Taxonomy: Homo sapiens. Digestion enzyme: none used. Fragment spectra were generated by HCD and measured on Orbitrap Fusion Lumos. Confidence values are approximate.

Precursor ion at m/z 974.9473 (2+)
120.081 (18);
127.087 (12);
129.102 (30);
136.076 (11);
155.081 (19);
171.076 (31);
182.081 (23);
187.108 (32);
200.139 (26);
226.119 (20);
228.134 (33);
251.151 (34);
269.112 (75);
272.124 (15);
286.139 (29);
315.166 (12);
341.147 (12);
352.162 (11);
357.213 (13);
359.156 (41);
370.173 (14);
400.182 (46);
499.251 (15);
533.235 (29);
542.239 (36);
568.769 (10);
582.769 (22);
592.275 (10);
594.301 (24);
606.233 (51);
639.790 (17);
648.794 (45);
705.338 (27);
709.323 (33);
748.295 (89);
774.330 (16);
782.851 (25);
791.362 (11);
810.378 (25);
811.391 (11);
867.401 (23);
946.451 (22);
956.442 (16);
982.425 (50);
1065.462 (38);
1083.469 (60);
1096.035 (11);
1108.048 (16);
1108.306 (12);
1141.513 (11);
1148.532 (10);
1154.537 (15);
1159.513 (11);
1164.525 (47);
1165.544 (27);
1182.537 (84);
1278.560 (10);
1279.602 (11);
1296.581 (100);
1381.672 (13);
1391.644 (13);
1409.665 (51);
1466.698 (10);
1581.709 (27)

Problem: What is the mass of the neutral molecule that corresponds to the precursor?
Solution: Mass (neutral) 1947.880 Da, computed as (m/z − 1.00728) × 2.

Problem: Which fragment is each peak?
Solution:
136.076,immonium Y
182.081,y(1)
187.108,int VS
200.139,int NI-CO
228.134,int NI
251.151,b(2)
269.112,y(2)
272.124,int GDV
286.139,int IGD
315.166,int TVN
359.156,int GDVS
400.182,int NIGD
533.235,b(12)-H2O++
542.239,b(12)++
582.769,b(13)-H2O++
594.301,b(7)
639.790,b(14)-H2O++
648.794,b(14)++
705.338,b(15)++
709.323,b(8)
782.851,b(17)-NH3++
791.362,b(17)++
810.378,b(9)
867.401,b(10)
982.425,b(11)
1065.462,b(12)-H2O
1083.469,b(12)
1154.537,a(13)
1164.525,b(13)-H2O
1182.537,b(13)
1278.560,b(14)-H2O
1296.581,b(14)
1381.672,a(15)
1391.644,b(15)-H2O
1409.665,b(15)
1466.698,b(16)
1581.709,b(17)

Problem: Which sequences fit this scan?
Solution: LHAGSGADTGDTVNIGDVSY
Estimated probability: 0.99

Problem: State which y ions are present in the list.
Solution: y1 and y2.